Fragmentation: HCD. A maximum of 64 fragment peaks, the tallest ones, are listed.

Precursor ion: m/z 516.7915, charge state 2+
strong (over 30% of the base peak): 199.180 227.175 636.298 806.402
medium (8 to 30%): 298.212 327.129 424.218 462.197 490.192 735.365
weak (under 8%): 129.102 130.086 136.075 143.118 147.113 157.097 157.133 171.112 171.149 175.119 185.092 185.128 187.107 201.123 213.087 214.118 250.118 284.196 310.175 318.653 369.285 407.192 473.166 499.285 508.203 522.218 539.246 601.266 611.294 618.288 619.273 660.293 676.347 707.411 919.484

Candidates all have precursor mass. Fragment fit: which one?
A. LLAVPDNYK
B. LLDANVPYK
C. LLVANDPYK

Candidate A, LLAVPDNYK.

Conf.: confident
What each peak is: 129.102 -> y1-H2O; 130.086 -> y1-NH3; 136.075 -> Y immonium; 143.118 -> int(AV-CO); 147.113 -> y1; 157.133 -> int(LA-CO); 171.112 -> int(AV); 185.092 -> int(PD-CO); 185.128 -> int(LA); 199.180 -> a2; 213.087 -> int(PD); 227.175 -> b2; 284.196 -> int(LAV); 298.212 -> b3; 310.175 -> y2; 318.653 -> y5^2; 327.129 -> int(PDN); 407.192 -> y3-NH3; 424.218 -> y3; 490.192 -> int(PDNY); 522.218 -> y4-NH3; 539.246 -> y4; 618.288 -> y5-H2O; 619.273 -> y5-NH3; 636.298 -> y5; 735.365 -> y6; 806.402 -> y7; 919.484 -> y8